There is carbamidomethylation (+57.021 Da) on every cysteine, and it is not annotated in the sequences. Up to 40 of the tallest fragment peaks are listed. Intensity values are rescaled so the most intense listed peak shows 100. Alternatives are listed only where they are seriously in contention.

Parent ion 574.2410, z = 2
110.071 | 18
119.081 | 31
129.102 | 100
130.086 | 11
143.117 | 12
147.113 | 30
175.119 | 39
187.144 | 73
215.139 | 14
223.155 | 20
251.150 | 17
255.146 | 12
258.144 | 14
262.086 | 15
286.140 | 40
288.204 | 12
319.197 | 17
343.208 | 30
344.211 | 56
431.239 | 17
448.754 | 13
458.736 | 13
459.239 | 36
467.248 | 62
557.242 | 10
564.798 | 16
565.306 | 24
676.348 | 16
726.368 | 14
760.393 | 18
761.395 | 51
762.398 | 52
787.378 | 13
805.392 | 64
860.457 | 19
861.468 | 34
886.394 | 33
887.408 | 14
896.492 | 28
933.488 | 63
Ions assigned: y1-H2O = 129.102, y1-NH3 = 130.086, y1 = 147.113, b2 = 262.086, y6 = 726.368, y7 = 886.394
Best match: TCCTLDYSK [high, 90%]
Modifications: only the fixed ones; Chemical formula: C46H74N12O18S2; Theoretical neutral mass: 1146.4685 Da; Explained intensity: 17%; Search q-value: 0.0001; Precursor neutral mass: 1146.467 Da; Order not fixed by the main ion series: T1-C2, T4-S8
Looks chimeric with: TLKEELDTAK, 2+, precursor 574.31. Ions: b2 = 215.139, y3 = 319.197, y6 = 676.348, y7 = 805.392, y8 = 933.488

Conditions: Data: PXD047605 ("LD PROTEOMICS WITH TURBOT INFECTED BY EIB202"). Taxon: Scophthalmus maximus. Proteins were cut into peptides with trypsin. Acquisition details: instrument Q Exactive HF, fragmentation HCD.